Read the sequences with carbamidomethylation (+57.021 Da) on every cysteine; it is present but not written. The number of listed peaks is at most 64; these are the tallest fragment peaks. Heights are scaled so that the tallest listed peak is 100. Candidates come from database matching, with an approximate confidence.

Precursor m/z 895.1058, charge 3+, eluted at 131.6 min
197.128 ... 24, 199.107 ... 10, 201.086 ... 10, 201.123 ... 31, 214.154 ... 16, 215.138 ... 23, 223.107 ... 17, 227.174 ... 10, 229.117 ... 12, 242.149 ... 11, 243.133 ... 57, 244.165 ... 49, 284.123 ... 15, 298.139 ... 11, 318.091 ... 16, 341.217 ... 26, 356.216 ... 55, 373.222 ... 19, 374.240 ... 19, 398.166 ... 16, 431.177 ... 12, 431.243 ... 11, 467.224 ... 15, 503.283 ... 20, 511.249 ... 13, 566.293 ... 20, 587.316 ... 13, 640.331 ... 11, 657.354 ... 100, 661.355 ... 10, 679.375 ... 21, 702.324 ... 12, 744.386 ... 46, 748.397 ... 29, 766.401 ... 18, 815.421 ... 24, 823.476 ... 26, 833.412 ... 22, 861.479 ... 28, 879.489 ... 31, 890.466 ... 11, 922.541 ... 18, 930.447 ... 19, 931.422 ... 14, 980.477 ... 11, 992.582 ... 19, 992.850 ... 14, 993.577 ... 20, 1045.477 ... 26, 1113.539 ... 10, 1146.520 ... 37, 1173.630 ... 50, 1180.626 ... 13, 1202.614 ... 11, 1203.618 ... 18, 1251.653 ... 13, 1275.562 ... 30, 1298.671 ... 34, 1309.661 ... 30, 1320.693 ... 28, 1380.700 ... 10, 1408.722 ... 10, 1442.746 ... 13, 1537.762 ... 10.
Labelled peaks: y3 +NLK 374.240 | y4 +E 503.283 | y6 +PG 657.354 | y7 +S 744.386 | y8 +A 815.421 | y9 +D 930.447 | y10 +D 1045.477 | y11 +T 1146.520 | y12 +E 1275.562 | b4 467.224 | b5 +V 566.293 | b6 +L 679.375 | b7 +S 766.401 | b8 +L 879.489 | b9 +L 992.582 | b12 +SDD 1309.661 | b13 +V 1408.722 | b14 +E 1537.762 | y6-NH3 640.331 | b6-H2O 661.355 | b7-H2O 748.397 | b8-H2O 861.479 | b8-H2O(2+) 431.243 | internal-TV 201.123 | internal-LL 227.174 | internal-VE 229.117 | internal-PGE 284.123 | internal-SDD 318.091 | internal-PGEN 398.166 | internal-LSDD 431.177 | internal-PGENL 511.249 | b9 M+1 993.577
Potential peptides:
* HTVEVLSLLSDDVETDDASPGENLK | 99%
Mods: none
Formula: C113H183N29O46
Theoretical neutral mass: 2682.2872 Da
Explained intensity: 52%
Bond coverage: 16 of 24
Protein match: G1 to S phase transition 1 (GSPT1, A0A671V0W5)
Protein positions: 426-450
Observed mass: 2682.296 Da

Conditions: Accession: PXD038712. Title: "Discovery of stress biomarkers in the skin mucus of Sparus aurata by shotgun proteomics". Taxon: Sparus aurata. Recorded for this sample: material: skin mucus; treatment: hypoxia. The peptides result from digestion with trypsin. Data were collected on Q Exactive.